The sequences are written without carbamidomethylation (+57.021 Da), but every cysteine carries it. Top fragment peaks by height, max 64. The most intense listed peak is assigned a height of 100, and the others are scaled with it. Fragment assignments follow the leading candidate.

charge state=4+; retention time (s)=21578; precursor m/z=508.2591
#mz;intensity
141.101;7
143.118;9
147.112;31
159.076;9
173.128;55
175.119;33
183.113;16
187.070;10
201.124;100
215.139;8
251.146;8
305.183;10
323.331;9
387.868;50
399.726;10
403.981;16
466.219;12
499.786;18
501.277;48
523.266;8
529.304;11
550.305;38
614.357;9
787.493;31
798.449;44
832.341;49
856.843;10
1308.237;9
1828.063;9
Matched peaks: 147.112 [y1]; 305.183 [y3]; 399.726 [y8^2+]; 499.786 [y10^2+]; 550.305 [y11^2+]; 798.449 [y8]; 832.341 [b8]
Candidates:
1) GRDESTGEVTSLSGHLVGTK: 0.90
Mods: none | Formula: C83H140N26O33 | Bonds covered: 6 of 19 | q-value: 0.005 | Residues whose order the peaks leave open: G1-E8, S11-L12, S13-V17, G18-T19

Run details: Sample from Trichoplax sp. H2. Conditions of this sample: material: whole animals. Enzyme used for proteolysis: trypsin. Acquired on Q Exactive with HCD.